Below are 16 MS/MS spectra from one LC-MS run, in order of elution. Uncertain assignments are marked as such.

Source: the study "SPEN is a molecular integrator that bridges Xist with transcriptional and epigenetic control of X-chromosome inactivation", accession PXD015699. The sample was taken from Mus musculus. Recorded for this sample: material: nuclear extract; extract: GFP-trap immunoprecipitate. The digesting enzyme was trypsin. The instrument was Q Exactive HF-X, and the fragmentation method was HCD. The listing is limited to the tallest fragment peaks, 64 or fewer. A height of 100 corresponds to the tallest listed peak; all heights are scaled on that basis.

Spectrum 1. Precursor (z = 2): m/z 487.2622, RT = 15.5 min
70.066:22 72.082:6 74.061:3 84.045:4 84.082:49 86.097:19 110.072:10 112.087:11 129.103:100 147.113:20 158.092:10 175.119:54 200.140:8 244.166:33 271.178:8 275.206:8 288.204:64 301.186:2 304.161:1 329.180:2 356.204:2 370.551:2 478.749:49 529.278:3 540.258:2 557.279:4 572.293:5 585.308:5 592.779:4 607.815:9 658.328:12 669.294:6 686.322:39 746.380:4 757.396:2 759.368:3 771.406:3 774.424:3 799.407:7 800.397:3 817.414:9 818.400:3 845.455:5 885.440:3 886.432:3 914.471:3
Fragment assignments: 175.119: y1+ | 288.204: y2+ | 746.380: y6+ | 817.414: y7+ | 356.204: b3+ | 557.279: b5+ | 686.322: b6+ | 799.407: b7+ | 158.092: y1-NH3+ | 271.178: y2-NH3+ | 800.397: y7-NH3+ | 540.258: b5-NH3+ | 669.294: b6-NH3+ | 658.328: a6+ | 478.749: precursor-NH3++ | 84.045: imm E-H2O | 86.097: imm L/I | 112.087: imm R-NH3
Peptide candidates:
1. RAQNSELR - 99%
Calculated monoisotopic mass: 972.5101 Da | Error: -0.3 ppm

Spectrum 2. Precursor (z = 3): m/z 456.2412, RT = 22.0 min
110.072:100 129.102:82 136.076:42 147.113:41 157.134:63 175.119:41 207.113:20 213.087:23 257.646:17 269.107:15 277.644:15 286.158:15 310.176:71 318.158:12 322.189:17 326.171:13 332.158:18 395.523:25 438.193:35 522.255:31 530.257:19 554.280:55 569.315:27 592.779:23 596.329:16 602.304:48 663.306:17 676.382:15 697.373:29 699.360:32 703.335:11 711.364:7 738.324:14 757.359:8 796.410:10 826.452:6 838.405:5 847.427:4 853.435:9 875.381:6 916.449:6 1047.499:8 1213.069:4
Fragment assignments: 175.119: y1+ | 602.304: y5+ | 699.360: y6+ | 796.410: y7+ | 853.435: y8+ | 257.646: b4++ | 286.158: b5++ | 554.280: b5-NH3+ | 277.644: b5-NH3++ | 326.171: b6-NH3++
Peptide candidates:
1. SRNRGPPPSWGR - 90%
Calculated monoisotopic mass: 1365.7014 Da | Error: +0.3 ppm
Probably mixed in: ALHMKEHPDYK (3+), giving 147.113: y1+ | 310.176: y2+ | 322.189: b3+ | 522.255: y4+ | 847.427: b7+ | 916.449: y7+ | 1047.499: y8+

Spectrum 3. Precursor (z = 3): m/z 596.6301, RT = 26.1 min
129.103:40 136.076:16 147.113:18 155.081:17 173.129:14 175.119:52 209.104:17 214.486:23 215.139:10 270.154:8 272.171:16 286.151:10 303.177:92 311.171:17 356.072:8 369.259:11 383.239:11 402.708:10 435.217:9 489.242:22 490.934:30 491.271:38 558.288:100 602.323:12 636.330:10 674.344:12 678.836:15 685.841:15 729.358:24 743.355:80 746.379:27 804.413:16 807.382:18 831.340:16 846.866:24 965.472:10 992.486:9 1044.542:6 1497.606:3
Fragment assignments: 175.119: y1+ | 303.177: y2+ | 489.242: y4+ | 602.323: y5+ | 746.379: y7+ | 1044.542: y10+ | 490.934: y13+++ | 558.288: y15+++ | 678.836: b13++ | 743.355: b14++ | 807.382: b15++ | 286.151: y2-NH3+ | 729.358: y7-NH3+ | 491.271: y13+++ isotope
Peptide candidates:
1. DSDRNRGLQGSLGEQR - 90%
Calculated monoisotopic mass: 1786.8670 Da | Error: +0.8 ppm

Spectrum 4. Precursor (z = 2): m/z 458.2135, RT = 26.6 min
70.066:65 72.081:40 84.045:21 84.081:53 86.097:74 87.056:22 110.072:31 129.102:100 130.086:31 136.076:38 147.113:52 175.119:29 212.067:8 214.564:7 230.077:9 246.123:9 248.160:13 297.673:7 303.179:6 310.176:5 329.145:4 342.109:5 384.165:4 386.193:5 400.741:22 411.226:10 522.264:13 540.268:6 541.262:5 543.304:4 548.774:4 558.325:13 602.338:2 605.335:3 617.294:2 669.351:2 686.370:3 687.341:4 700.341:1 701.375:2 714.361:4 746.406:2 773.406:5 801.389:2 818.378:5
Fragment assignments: 147.113: y1+ | 248.160: y2+ | 411.226: y3+ | 540.268: y4+ | 687.341: y5+ | 801.389: y6+ | 129.102: y1-H2O+ | 130.086: y1-NH3+ | 522.264: y4-H2O+ | 212.067: b2-NH3+ | 87.056: a1+ | 84.045: imm E-H2O | 84.081: imm K-NH3 | 136.076: imm Y
Peptide candidates:
1. NNFEYTK - 99%
Calculated monoisotopic mass: 914.4134 Da | Error: -1.0 ppm

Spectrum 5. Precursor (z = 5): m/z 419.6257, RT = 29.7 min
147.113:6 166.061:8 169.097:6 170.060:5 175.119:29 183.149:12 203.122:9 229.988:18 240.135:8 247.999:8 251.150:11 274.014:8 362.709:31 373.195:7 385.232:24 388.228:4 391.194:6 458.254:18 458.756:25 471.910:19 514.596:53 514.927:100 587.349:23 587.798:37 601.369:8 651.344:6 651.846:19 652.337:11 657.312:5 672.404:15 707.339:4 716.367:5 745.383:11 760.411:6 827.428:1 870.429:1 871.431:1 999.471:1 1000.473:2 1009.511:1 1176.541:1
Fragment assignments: 175.119: y1+ | 391.194: y3+ | 745.383: y6+ | 373.195: y6++ | 1176.541: y10+ | 657.312: y11++ | 827.428: y14++ | 203.122: a2+
Peptide candidates:
1. MVPIKIVHSESQPEKESR - 90%
Calculated monoisotopic mass: 2093.0939 Da | Error: -0.9 ppm

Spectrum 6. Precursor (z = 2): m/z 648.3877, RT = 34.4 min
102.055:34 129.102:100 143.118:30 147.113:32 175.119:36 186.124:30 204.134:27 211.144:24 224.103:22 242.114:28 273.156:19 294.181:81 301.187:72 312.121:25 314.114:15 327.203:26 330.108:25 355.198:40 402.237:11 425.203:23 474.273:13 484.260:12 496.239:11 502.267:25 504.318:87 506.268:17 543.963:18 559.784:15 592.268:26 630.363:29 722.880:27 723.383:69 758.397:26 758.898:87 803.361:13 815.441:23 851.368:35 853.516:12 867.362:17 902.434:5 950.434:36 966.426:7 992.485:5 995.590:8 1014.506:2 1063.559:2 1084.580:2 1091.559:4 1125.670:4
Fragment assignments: 147.113: y1+ | 204.134: y2+ | 301.187: y3+ | 402.237: y4+ | 853.516: y9+ | 1125.670: y12+ | 995.590: b11+ | 129.102: y1-H2O+ | 186.124: y2-H2O+ | 143.118: a2+
Peptide candidates:
1. GISGKGPILATPGK - 90%
Calculated monoisotopic mass: 1294.7609 Da | Error: -0.0 ppm

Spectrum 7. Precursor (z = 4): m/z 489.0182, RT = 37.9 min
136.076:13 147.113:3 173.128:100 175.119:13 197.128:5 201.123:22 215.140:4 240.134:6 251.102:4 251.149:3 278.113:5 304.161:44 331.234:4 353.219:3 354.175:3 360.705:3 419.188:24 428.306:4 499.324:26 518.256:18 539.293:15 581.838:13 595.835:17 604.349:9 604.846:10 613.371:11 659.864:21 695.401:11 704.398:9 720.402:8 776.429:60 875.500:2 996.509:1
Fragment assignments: 175.119: y1+ | 304.161: y2+ | 419.188: y3+ | 518.256: y4+ | 604.846: b10++ | 539.293: b9-H2O++ | 595.835: b10-H2O++ | 659.864: b11-H2O++ | 215.140: a2+
Peptide candidates:
1. ELESQRRPVIQVVDER - 90%
Calculated monoisotopic mass: 1952.0439 Da | Error: -0.1 ppm

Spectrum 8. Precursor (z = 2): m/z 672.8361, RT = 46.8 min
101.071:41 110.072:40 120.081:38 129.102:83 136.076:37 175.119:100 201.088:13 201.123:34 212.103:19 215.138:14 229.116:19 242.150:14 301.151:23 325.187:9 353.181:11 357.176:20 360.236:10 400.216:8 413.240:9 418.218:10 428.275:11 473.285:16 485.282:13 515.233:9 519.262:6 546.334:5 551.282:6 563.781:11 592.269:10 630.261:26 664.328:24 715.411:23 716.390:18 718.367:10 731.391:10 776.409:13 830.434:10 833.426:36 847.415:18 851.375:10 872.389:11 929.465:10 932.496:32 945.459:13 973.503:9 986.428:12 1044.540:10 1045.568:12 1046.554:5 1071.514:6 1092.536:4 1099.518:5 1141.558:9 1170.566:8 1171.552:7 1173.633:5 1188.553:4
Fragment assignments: 175.119: y1+ | 473.285: y4+ | 715.411: y6+ | 830.434: y7+ | 945.459: y8+ | 551.282: y9++ | 400.216: b3+ | 515.233: b4+ | 630.261: b5+ | 872.389: b7+ | 986.428: b8+ | 1099.518: b9+ | 1170.566: b10+ | 1141.558: y10-NH3+ | 1071.514: a9+ | 664.328: precursor-NH3++ | 357.176: internal-IEN
Peptide candidates:
1. WGRDDIENIAR - 99%
Calculated monoisotopic mass: 1343.6582 Da | Error: -0.4 ppm

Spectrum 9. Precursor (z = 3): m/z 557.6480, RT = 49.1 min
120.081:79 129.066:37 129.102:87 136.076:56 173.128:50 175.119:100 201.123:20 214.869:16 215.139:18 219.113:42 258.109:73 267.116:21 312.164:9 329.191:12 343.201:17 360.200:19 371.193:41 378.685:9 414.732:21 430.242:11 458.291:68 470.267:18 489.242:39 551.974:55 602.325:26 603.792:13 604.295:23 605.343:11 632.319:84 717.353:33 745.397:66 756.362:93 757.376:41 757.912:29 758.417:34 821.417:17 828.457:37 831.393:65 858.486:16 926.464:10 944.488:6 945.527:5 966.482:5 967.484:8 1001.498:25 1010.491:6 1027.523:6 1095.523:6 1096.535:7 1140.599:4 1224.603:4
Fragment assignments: 175.119: y1+ | 458.291: y8++ | 757.912: y14++ | 470.267: b4+ | 756.362: b7+ | 378.685: b7++ | 926.464: b9+ | 1027.523: b10+ | 1140.599: b11+ | 312.164: b6-H2O++ | 1010.491: b10-NH3+ | 551.974: precursor-NH3+++ | 371.193: internal-DVVG | 758.417: y14++ isotope
Peptide candidates:
1. RDVVGNDVATILSRR - 99%
Calculated monoisotopic mass: 1669.9224 Da | Error: -0.1 ppm

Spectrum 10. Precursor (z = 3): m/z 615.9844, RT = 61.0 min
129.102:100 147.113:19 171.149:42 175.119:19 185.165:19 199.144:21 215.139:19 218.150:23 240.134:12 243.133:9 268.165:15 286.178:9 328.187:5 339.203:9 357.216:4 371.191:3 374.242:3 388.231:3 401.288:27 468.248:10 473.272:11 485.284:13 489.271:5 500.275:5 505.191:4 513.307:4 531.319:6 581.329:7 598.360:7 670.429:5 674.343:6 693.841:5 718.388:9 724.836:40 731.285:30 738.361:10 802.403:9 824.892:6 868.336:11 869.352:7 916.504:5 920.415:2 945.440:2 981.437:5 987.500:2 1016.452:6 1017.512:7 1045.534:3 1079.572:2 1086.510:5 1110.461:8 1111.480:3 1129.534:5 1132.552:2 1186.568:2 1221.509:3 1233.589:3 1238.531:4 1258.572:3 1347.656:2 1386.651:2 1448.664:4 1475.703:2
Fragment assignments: 147.113: y1+ | 218.150: y2+ | 1086.510: y9+ | 1233.589: y10+ | 1475.703: y12+ | 738.361: y12++ | 802.403: y13++ | 243.133: b2+ | 500.275: b4+ | 129.102: y1-H2O+ | 215.139: a2+
Peptide candidates:
1. IEKELFSFFRDTDAK - 99%
Calculated monoisotopic mass: 1844.9309 Da | Error: +0.3 ppm

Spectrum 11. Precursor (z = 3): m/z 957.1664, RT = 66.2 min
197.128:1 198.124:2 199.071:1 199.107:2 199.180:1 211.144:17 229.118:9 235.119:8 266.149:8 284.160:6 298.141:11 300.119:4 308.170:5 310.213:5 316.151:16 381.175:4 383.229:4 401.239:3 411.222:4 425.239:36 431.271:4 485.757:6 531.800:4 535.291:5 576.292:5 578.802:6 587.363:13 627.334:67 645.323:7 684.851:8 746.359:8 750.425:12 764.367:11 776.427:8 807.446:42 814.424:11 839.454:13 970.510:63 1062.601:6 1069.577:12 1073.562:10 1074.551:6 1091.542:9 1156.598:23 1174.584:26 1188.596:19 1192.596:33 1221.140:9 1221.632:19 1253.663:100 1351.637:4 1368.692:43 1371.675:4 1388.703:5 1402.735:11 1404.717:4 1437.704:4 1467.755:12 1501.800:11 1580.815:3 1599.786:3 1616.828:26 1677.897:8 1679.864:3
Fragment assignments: 431.271: y3+ | 587.363: y5+ | 750.425: y6+ | 807.446: y7+ | 970.510: y8+ | 485.757: y8++ | 1069.577: y9+ | 535.291: y9++ | 1156.598: y10+ | 578.802: y10++ | 1253.663: y11+ | 627.334: y11++ | 1368.692: y12+ | 684.851: y12++ | 1467.755: y13+ | 1677.897: y15+ | 839.454: y15++ | 1221.140: y22++ | 229.118: b2+ | 316.151: b3+ | 776.427: b7+ | 1091.542: b10+ | 1192.596: b11+ | 645.323: b12++ | 1402.735: b13+ | 1501.800: b14+ | 1616.828: b15+ | 298.141: b3-H2O+ | 411.222: b4-H2O+ | 1174.584: b11-H2O+ | 1599.786: b15-NH3+ | 199.107: internal-TP | 211.144: internal-IP | 235.119: internal-PH | 266.149: internal-PSV-H2O | 284.160: internal-PSV | 300.119: internal-DPS | 310.213: internal-PLV | 425.239: internal-PLVD | 576.292: internal-PHLNN | 1221.632: y22++ isotope
Peptide candidates:
1. IDSIPHLNNSTPLVDPSVYGYGVQKR - 99%
Calculated monoisotopic mass: 2868.4770 Da | Error: +0.1 ppm

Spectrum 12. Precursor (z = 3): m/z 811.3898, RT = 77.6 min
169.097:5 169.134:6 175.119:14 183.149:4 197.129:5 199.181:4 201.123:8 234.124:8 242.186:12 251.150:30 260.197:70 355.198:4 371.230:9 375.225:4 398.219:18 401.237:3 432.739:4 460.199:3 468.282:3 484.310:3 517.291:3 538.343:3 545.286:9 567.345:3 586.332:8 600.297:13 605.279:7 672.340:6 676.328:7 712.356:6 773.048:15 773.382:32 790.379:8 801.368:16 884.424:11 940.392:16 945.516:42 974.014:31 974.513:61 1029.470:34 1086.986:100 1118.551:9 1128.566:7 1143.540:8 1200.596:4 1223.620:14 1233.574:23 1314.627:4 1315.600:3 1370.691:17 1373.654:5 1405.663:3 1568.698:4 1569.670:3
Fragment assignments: 260.197: y2+ | 375.225: y3+ | 432.739: y6++ | 600.297: y9++ | 1314.627: y10+ | 773.048: y19+++ | 672.340: b6+ | 801.368: b7+ | 1118.551: b10+ | 1233.574: b11+ | 1568.698: b14+ | 1029.470: b17++ | 1086.986: b18++ | 1143.540: b19++ | 242.186: y2-H2O+ | 201.123: a2+ | 773.382: a7+ | 605.279: internal-DRFW
Peptide candidates:
1. DIRTGEELGFDYGDRFWDIK - 90%
Calculated monoisotopic mass: 2431.1444 Da | Error: +1.3 ppm

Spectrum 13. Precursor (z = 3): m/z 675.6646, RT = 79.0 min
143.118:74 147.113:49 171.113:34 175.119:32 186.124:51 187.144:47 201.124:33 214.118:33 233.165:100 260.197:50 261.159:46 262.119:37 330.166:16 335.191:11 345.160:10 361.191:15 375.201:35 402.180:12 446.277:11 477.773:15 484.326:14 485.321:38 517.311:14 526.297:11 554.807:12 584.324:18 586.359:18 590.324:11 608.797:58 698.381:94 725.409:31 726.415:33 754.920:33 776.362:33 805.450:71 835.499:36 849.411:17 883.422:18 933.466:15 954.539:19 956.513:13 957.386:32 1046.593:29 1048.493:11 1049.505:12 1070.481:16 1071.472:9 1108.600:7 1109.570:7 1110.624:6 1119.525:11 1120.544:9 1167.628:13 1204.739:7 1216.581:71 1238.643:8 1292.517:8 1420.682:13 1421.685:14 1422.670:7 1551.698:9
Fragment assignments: 147.113: y1+ | 260.197: y2+ | 933.466: y7+ | 1048.493: y8+ | 1119.525: y9+ | 1216.581: y10+ | 608.797: y10++ | 1420.682: y12+ | 1551.698: y13+ | 776.362: y13++ | 261.159: b2+ | 375.201: b3+ | 233.165: a2+ | 345.160: internal-NVM | 402.180: internal-NVMG | 1049.505: y8+ isotope | 1421.685: y12+ isotope
Peptide candidates:
1. IFNVMGFPADKDWEDIK - 99%
Calculated monoisotopic mass: 2023.9713 Da | Error: +0.3 ppm

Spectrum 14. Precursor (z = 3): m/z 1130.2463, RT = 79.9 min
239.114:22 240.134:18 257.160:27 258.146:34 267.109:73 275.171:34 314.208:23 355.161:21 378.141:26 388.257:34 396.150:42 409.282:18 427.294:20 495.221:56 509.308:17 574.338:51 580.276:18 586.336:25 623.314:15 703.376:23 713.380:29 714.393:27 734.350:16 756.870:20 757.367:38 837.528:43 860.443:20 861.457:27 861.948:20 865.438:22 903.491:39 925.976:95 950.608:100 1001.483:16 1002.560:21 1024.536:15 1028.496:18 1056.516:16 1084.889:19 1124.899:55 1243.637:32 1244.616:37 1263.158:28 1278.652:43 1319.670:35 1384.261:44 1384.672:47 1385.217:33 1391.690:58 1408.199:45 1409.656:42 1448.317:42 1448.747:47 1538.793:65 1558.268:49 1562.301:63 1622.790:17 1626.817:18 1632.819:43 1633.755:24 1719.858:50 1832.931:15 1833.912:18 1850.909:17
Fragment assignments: 275.171: y2+ | 388.257: y3+ | 574.338: y4+ | 703.376: y5+ | 903.491: y7+ | 1002.560: y8+ | 1278.652: y10+ | 1538.793: y12+ | 267.109: b2+ | 396.150: b3+ | 495.221: b4+ | 623.314: b5+ | 865.438: b7+ | 1028.496: b8+ | 713.380: b11++ | 861.457: b15++ | 1850.909: b16+ | 925.976: b16++ | 1243.637: b21++ | 1408.199: b24++ | 257.160: y2-H2O+ | 258.146: y2-NH3+ | 378.141: b3-H2O+ | 734.350: b6-H2O+ | 1632.819: b14-H2O+ | 1832.931: b16-H2O+ | 1833.912: b16-NH3+ | 239.114: a2+ | 355.161: internal-GAEP
Peptide candidates:
1. HEEVKELYQRLPAGAEPYEFVSLEWLQK - 99%
Calculated monoisotopic mass: 3387.7139 Da | Error: +0.9 ppm

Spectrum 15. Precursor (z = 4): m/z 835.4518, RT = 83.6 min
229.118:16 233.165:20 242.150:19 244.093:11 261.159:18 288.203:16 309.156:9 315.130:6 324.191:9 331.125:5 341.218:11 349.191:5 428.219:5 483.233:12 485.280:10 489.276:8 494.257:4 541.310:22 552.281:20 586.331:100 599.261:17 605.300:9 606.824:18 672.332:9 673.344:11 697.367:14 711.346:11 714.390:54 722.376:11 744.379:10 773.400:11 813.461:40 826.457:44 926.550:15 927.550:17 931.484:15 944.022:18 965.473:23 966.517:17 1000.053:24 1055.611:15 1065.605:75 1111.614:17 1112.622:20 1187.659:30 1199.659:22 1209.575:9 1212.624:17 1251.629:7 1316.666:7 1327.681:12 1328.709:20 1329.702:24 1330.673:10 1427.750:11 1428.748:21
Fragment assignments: 288.203: y2+ | 1065.605: y19++ | 1187.659: y21++ | 722.376: b6+ | 965.473: b8+ | 483.233: b8++ | 1209.575: b10+ | 605.300: b10++ | 697.367: b18+++ | 1251.629: b22++ | 673.344: b12-H2O++
Peptide candidates:
1. HKDLVEDQPFPGLLRTENLGLEELAHVLR - 60%

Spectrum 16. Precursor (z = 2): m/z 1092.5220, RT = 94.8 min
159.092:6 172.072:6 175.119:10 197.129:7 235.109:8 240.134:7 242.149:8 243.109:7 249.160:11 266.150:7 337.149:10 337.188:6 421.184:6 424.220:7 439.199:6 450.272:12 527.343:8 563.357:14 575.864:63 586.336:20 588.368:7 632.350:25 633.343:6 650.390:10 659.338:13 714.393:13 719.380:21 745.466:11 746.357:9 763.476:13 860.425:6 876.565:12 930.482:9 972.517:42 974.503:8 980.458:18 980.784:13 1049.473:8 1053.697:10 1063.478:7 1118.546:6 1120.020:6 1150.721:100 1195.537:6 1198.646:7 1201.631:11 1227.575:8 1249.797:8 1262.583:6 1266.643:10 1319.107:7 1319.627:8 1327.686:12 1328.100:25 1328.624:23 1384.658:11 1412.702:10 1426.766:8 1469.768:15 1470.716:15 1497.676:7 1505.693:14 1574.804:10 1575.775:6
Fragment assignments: 337.149: y3+ | 632.350: y6+ | 719.380: y7+ | 972.517: y10+ | 1412.702: y14+ | 235.109: b2+ | 439.199: b4+ | 421.184: b4-H2O+
Peptide candidates:
1. SFFGFEGPDDLPGVSPVVCSK - 90%
Calculated monoisotopic mass: 2183.0245 Da | Error: +2.3 ppm